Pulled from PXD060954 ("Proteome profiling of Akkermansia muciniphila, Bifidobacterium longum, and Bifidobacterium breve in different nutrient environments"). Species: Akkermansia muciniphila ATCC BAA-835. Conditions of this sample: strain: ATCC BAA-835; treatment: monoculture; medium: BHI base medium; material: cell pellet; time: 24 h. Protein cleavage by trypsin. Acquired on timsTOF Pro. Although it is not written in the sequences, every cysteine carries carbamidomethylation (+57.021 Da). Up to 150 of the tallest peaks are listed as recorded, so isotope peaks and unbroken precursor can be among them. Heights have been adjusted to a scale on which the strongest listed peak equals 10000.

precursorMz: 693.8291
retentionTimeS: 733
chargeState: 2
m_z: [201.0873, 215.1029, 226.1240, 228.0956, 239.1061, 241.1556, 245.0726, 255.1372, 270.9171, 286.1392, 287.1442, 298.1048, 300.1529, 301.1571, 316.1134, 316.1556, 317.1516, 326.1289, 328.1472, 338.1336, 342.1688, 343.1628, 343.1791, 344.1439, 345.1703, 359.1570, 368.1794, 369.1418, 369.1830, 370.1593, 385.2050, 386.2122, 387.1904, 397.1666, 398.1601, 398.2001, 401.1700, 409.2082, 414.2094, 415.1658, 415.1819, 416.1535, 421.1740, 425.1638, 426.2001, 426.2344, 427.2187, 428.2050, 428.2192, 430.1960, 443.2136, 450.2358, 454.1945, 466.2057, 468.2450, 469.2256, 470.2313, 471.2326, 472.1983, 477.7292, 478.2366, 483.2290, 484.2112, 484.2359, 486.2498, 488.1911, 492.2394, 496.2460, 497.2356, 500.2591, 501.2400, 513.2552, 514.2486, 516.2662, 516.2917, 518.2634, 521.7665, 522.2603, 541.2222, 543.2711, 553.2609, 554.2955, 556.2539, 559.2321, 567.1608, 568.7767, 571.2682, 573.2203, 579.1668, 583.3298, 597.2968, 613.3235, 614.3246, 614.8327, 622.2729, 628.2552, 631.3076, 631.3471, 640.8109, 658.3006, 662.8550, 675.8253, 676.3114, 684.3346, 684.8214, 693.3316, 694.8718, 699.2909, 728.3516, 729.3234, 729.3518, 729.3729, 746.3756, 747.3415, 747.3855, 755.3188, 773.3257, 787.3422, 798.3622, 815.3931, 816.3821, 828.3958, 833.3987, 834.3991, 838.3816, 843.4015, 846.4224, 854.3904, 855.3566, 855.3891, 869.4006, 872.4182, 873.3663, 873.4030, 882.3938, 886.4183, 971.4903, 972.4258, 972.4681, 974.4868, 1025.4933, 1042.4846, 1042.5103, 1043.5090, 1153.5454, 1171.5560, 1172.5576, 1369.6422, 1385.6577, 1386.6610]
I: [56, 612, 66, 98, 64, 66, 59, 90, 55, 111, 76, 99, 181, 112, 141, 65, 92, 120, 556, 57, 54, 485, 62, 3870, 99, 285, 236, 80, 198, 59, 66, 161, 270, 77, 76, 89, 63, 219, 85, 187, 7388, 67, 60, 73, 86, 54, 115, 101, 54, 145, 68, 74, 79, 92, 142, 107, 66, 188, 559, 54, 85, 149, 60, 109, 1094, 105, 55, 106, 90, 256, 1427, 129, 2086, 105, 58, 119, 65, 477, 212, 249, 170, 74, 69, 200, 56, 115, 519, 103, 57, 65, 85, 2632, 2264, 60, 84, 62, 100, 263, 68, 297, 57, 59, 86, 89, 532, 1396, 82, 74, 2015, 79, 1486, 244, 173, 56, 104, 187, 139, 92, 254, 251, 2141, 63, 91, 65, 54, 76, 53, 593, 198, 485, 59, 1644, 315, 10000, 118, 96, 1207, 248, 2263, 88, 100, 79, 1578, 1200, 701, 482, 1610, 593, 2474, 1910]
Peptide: DVEAVGSDIN(-nh3)SAAR 0.65
Peak labels: internal EA 201.0873 | b2 215.1029 | internal VEA 300.1529 | b3-H2O 326.1289 | b3 344.1439 | internal VGSD 359.1570 | y4-H2O 386.2122 | y4-NH3 387.1904 | b4-H2O 397.1666 | b4 415.1819 | y9-H2O++ 428.2050 | y10-H2O++ 477.7292 | y5-H2O 483.2290 | y5-NH3 484.2112 | b5-H2O 496.2460 | y5 501.2400 | y11-H2O++ 513.2552 | b5 514.2486 | y11++ 522.2603 | b6-H2O 553.2609 | b6 571.2682 | y6-NH3 597.2968 | b7 658.3006 | precursor-H2O++ 684.8214 | b8-H2O 755.3188 | b8 773.3257 | y8-H2O 798.3622 | y8 816.3821 | y9 873.4030 | b9 886.4183 | y10 972.4681 | y11-H2O 1025.4933 | y12 1172.5576